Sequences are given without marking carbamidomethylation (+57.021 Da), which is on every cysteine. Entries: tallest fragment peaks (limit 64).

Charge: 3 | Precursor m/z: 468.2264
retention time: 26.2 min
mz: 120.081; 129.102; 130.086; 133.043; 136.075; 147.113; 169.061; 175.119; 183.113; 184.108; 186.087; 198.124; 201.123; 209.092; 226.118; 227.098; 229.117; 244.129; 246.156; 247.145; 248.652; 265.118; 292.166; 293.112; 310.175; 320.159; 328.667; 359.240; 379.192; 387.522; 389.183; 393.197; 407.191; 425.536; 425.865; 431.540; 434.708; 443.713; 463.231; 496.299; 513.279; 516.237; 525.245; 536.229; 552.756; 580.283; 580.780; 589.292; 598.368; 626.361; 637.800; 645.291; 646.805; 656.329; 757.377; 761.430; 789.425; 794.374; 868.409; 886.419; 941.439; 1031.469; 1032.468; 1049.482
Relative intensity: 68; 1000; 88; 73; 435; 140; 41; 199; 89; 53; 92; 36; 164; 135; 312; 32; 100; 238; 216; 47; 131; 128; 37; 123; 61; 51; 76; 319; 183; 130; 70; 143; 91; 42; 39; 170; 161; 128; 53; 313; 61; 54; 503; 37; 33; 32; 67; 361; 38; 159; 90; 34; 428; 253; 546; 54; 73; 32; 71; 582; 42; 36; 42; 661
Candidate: LGQYFEEM[Oxidation]KNK - 0.90
PTMs: oxidation on M8
Molecular formula: C62H95N15O20S
Theoretical neutral mass: 1401.6599 Da
Explained intensity: 21%
Cleavages seen: 5 of 10
Source protein: Type-4 ice-structuring protein LS-12 (LOC127357679, A0A8P4G8J9)
Residues: 29-39
Fragment annotation: 129.102 is y1-H2O, 136.075 is Imm-Y, 244.129 is y2-NH3, 147.113 is y1, 130.086 is y1-NH3, 389.183 is y6-NH3²⁺, 120.081 is Imm-F, 941.439 is y7, 645.291 is y10²⁺, 552.756 is y8²⁺, 794.374 is y6

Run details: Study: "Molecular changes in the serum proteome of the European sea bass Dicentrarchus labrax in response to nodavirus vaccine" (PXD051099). This sample is of Dicentrarchus labrax origin. Conditions of this sample: material: blood serum. Protein digestion was performed with trypsin. Measured on Orbitrap Exploris 480.